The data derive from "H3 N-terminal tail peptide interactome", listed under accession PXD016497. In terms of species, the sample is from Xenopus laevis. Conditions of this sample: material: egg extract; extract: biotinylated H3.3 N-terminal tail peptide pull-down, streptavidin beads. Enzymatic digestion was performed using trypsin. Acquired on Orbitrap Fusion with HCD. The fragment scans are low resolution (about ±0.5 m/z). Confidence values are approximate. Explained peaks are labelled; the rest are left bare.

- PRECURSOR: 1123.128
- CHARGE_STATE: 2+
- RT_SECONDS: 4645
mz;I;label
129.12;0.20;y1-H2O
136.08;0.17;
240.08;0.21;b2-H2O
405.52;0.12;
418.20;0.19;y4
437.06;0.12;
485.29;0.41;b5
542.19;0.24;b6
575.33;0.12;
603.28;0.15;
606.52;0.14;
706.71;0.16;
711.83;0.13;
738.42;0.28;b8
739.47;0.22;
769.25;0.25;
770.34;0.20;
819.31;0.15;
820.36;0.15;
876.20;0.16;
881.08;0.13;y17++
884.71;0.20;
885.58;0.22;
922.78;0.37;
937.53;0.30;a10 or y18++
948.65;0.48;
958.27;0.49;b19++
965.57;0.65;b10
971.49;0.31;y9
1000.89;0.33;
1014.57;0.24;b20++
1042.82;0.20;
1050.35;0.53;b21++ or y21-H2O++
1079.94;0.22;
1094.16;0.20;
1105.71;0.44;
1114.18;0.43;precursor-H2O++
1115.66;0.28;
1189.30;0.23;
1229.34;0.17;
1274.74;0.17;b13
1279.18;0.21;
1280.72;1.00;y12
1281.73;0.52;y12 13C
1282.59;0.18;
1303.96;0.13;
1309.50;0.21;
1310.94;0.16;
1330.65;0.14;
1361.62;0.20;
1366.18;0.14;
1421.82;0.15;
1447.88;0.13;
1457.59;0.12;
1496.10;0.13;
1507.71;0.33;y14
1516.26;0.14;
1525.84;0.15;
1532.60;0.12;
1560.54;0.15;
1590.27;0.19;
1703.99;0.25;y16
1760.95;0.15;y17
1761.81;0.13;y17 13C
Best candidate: KEGGLGPVNIPLVSDLTHSIAK [0.99]
Mods: none | Matched intensity: 47% | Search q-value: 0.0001 | Neutral mass: 2244.241 Da